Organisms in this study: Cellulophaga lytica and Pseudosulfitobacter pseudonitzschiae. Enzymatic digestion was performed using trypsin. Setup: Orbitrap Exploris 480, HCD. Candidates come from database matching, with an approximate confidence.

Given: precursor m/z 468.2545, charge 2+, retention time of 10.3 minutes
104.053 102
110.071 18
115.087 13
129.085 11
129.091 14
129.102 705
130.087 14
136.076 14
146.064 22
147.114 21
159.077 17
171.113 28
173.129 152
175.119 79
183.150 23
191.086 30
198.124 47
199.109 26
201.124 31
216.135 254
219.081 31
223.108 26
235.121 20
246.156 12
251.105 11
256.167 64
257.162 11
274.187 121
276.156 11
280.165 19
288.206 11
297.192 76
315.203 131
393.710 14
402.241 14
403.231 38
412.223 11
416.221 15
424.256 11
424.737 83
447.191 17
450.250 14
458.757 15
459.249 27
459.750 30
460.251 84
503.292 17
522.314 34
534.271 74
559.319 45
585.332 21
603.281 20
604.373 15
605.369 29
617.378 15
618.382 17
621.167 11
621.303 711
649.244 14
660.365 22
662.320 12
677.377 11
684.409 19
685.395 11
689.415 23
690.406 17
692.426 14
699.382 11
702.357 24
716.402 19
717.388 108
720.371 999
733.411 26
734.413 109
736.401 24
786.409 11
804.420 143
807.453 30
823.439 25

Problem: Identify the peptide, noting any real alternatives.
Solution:
#1 SKVSMEVR	99%

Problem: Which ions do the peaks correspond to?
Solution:
* 104.053 = imm(M)
* 175.119 = y1
* 198.124 = b2-H2O
* 199.109 = b2-NH3
* 216.135 = b2
* 257.162 = y2-NH3
* 274.187 = y2
* 297.192 = b3-H2O
* 315.203 = b3
* 403.231 = y3
* 416.221 = y7-NH3^2
* 424.737 = y7^2
* 447.191 = int(VSME)
* 459.249 = precursor-H2O^2
* 459.750 = precursor-H2O^2 13C
* 534.271 = y4
* 621.303 = y5
* 662.320 = b6
* 702.357 = y6-H2O
* 720.371 = y6
Probably co-isolated: MSGTVGVER (2+, m/z 468.23): b2 219.081, y4 460.251, y5 559.319, y6 660.365, y7 717.388, y8 804.420